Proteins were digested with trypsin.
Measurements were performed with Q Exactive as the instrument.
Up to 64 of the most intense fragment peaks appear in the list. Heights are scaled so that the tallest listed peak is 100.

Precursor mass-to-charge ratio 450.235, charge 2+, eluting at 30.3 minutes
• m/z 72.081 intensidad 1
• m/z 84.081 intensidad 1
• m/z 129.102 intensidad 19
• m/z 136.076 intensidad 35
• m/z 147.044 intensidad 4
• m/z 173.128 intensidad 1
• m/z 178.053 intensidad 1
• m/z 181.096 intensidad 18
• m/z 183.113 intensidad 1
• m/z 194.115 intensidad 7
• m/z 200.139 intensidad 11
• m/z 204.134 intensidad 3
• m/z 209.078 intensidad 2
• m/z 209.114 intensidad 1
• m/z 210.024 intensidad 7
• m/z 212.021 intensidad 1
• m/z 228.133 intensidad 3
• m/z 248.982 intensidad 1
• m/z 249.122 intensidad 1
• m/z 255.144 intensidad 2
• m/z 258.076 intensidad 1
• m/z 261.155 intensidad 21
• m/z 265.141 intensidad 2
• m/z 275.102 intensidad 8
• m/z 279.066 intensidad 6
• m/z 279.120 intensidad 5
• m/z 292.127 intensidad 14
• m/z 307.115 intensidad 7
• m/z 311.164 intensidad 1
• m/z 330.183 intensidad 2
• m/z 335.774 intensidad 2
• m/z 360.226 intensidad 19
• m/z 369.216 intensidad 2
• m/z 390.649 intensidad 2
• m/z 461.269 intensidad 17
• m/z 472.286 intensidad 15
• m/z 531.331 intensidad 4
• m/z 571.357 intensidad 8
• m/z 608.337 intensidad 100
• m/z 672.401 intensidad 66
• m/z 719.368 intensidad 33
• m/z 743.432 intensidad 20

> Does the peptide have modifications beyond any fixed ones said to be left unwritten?
No, nothing to report.

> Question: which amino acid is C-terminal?
It is lysine (K).

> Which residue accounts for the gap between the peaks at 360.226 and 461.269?
The peaks are 101.043 apart, matching threonine (T) with residue mass 101.048.

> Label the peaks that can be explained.
204.134: y2+
261.155: y3+
360.226: y4+
461.269: y5+
608.337: y6+
292.127: b2+
129.102: y1-H2O+
719.368: y7-NH3+
275.102: b2-NH3+
249.122: int. FT
72.081: V immonium
84.081: K-NH3 immonium
136.076: Y immonium

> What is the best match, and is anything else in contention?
{"YQFTVGGK": "very strong"}

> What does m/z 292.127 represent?
Identity of m/z 292.127: b2+ - the first 2 residues (YQ), charge 1+.

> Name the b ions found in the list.
b2.

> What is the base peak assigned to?
Peak m/z 608.337 -> y6+: the last 6 residues (FTVGGK), charge 1+.